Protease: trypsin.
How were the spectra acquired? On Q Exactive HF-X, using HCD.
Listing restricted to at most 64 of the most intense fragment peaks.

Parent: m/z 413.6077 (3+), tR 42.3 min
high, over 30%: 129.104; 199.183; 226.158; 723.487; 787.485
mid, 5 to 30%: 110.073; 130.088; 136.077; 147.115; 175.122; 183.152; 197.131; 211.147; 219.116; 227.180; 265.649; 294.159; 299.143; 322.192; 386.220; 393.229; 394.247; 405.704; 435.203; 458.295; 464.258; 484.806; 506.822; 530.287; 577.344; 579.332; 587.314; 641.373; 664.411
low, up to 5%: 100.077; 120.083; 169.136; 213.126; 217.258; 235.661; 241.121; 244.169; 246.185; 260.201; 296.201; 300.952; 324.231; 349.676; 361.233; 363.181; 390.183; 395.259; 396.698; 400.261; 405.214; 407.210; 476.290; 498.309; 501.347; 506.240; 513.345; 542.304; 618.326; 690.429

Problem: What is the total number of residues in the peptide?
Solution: The peptide has 11 residues.

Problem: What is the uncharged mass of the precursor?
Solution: The value is 1237.801 Da, the product of (m/z − 1.00728) and 3.

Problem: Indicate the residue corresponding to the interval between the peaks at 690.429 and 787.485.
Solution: Delta = 97.056; match: proline (P) (residue mass 97.053).

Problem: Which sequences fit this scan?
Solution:
1) IIPKPIIAM(ox)VK, 99%

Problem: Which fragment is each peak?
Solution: 129.104 y1-H2O, 130.088 y1-NH3, 147.115 y1, 199.183 a2, 227.180 b2, 246.185 y2, 324.231 b3, 394.247 y7^2, 400.261 y4-CH4SO, 458.295 y8^2, 464.258 y4, 498.309 y9-NH3^2, 506.822 y9^2, 513.345 y5-CH4SO, 542.304 int. PIIAM(ox), 577.344 y5, 641.373 int. PIIAM(ox)V, 690.429 y6, 723.487 y7-CH4SO, 787.485 y7

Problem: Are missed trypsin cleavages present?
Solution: It has none.

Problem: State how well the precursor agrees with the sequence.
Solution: Calculation gives m/z 413.6017, hence an error of +14.6 ppm.

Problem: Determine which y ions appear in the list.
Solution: y1, y2, y4, y5, y6, y7, y8 and y9.